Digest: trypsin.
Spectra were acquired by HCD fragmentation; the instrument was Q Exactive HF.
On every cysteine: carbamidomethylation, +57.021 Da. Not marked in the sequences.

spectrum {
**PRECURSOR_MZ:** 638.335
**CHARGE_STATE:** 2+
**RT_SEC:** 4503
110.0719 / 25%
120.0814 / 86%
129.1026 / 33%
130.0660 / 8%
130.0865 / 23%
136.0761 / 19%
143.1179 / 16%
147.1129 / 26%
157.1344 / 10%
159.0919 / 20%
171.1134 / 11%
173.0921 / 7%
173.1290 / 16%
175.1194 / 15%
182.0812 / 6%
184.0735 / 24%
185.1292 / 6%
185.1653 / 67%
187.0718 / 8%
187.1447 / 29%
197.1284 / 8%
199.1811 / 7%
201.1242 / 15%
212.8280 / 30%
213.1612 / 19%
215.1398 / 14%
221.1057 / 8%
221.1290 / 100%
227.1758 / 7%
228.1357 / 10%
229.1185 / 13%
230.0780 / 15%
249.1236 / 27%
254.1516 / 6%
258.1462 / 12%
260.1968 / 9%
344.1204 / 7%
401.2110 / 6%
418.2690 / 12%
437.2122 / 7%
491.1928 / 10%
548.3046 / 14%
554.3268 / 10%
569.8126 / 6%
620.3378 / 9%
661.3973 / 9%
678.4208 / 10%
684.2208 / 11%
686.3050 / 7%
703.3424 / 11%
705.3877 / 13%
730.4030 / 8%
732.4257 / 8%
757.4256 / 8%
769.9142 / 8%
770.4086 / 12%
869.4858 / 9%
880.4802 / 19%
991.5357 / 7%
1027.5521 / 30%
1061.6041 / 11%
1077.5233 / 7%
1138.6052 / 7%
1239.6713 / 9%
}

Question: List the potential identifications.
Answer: TFFSDFISAIK
Chance of being right: 99%

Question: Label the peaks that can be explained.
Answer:
221.1290 → a2
120.0814 → imm(F)
129.1026 → y1-H2O
1027.5521 → y9
249.1236 → b2
147.1129 → y1
130.0865 → y1-NH3
880.4802 → y8
418.2690 → y4
678.4208 → y6
260.1968 → y2
661.3973 → y6-NH3

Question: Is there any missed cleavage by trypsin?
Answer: Missed cleavages: none.

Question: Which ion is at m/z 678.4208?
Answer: You are looking at y6 at m/z 678.4208, which corresponds to the last 6 residues (FISAIK), charge 1+.

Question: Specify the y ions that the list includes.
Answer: y1, y2, y4, y6, y8 and y9.

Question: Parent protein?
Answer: Rho GTPase-activating protein 12a isoform X1 (arhgap12a, A0A8M9QA49), residues 751 to 761.